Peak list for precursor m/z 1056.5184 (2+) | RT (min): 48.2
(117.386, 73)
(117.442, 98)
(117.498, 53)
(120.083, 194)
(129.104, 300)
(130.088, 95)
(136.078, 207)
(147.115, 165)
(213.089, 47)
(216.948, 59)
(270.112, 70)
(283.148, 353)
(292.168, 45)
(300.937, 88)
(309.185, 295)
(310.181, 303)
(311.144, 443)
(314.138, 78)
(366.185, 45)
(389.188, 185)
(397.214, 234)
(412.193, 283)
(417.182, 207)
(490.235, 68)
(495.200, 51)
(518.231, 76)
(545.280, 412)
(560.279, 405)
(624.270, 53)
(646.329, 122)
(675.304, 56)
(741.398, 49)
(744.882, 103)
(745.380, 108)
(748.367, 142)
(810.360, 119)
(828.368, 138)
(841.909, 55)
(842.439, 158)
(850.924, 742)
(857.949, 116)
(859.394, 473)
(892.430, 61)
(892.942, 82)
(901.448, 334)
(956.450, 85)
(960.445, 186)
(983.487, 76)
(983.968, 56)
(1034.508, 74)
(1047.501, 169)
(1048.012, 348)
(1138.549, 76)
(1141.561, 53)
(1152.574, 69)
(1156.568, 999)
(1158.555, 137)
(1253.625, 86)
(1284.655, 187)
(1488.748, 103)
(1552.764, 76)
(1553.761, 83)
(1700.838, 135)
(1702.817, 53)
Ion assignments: y1 +K 147.115, y2 +Y 310.181, y3 +S 397.214, y4 +Y 560.279, y5 +D 675.304, y7 +PS 859.394, y8 +T 960.445, y10 +PV 1156.568, y11 +K 1284.655, y13 +GF 1488.748, y13++ 744.882, y15 +PD 1700.838, y15++ 850.924, y16++ +T 901.448, b2 +FY 311.144, b3 +T 412.193, b5 +PD 624.270, b7 +GF 828.368, b14 1552.764, y1-H2O 129.104, y1-NH3 130.088, y2-H2O 292.168, y10-H2O 1138.549, b7-H2O 810.360, a2 283.148, prec-H2O++ 1047.501, prec-NH3++ 1048.012, internal PD 213.089, internal PDG 270.112, internal TPD 314.138, internal PDGF 417.182, internal PDGFK 545.280, immonium F 120.083, immonium Y 136.078, y13++ M+1 745.380, b14 M+1 1553.761
Suggested sequence: FYTPDGFKPVTPSDYSYK - 99%
Calculated mass: 2110.9888 Da
Precursor error: +15.8 ppm
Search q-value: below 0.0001
Protein match: Alkaline phosphatase (CKN69_12880, A0A2R8A1R6)
Neutral mass: 2111.022 Da
Order not shown by the fragments: F1-Y2, P4-D5, G6-F7, P9-V10, P12-S13

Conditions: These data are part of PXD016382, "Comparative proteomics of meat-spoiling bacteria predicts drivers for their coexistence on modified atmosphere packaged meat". Experimental condition: material: bacterial cells; medium: meat simulation medium; time: exponential growth phase. The protein sample was treated with trypsin for digestion. Precursors were fragmented using HCD; instrument: Q Exactive HF-X.